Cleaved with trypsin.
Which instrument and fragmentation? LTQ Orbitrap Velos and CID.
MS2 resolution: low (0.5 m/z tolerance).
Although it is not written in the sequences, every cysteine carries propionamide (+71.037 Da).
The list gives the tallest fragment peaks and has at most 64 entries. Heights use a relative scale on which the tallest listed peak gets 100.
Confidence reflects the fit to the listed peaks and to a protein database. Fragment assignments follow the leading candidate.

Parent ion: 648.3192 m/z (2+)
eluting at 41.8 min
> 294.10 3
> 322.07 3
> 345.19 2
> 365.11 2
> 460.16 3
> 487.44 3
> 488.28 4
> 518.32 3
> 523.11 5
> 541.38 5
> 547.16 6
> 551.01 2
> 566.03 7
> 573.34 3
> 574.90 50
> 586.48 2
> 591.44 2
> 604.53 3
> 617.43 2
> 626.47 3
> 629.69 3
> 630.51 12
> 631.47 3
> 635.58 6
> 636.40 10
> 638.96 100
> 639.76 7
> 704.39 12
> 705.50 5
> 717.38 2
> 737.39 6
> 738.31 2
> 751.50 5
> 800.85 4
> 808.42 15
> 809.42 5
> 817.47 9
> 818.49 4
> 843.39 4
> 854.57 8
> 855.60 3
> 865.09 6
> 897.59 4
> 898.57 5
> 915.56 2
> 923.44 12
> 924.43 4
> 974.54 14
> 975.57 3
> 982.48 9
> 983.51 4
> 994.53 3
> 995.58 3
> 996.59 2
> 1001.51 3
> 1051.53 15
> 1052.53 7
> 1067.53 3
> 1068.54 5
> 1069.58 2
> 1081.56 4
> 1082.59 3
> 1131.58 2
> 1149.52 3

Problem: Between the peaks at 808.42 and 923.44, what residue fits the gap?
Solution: The interval measures 115.02 and matches aspartate (D), residue mass 115.03.

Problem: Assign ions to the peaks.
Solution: 365.11 is y_3; 636.40 is y_6; 737.39 is y_7; 808.42 is y_8; 923.44 is y_9; 994.53 is y_10; 1051.53 is y_11; 574.90 is y_12++; 488.28 is b_5; 1149.52 is b_12; 345.19 is a_4; 460.16 is a_5; 638.96 is parent-H2O++; 738.31 is y_7 isotope; 809.42 is y_8 isotope; 924.43 is y_9 isotope; 1052.53 is y_11 isotope

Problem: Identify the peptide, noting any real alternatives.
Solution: FPGADATLGTSMK - 99%

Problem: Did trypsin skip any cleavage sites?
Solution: There are none.

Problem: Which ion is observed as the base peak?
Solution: m/z: 638.96 | Ion: parent-H2O++ | Description: the whole peptide after loss of water

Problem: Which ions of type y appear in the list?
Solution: y3, y6, y7, y8, y9, y10, y11 and y12.

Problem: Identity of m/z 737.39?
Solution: m/z 737.39 corresponds to y_7, i.e. the last 7 residues (TLGTSMK), charge 1+.